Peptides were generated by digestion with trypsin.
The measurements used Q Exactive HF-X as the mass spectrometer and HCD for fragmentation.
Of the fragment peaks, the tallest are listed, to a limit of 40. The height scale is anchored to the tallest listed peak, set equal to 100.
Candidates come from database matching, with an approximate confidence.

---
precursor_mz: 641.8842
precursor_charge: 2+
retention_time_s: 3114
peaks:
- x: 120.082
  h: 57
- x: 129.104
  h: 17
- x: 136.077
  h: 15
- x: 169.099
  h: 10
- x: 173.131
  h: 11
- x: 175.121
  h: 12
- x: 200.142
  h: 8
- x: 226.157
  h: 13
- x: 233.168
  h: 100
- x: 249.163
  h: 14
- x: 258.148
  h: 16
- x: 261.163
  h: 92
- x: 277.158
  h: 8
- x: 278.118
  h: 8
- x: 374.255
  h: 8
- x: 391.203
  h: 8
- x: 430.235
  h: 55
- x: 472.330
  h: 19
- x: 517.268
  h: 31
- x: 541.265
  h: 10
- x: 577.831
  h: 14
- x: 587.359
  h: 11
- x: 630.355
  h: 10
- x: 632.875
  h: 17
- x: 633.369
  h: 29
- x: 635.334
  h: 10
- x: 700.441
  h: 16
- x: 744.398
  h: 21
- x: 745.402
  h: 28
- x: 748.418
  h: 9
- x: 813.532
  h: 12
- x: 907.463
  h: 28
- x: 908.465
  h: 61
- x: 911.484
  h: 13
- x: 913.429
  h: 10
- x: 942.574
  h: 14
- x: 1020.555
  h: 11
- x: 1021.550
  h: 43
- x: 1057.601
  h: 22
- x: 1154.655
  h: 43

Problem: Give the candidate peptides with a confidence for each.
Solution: KPDELIDLALR [high, 90%]

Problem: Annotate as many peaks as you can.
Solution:
  175.121 y1
  226.157 b2
  472.330 y4
  577.831 y10^2
  587.359 y5
  632.875 precursor-H2O^2
  633.369 precursor-NH3^2
  700.441 y6
  813.532 y7
  942.574 y8
  1057.601 y9
  1154.655 y10
Looks chimeric with: LFIYNISPADK (2+), giving b2 261.163, y4 430.235, y5 517.268, y6 630.355, y7 744.398, y8 907.463, y9 1020.555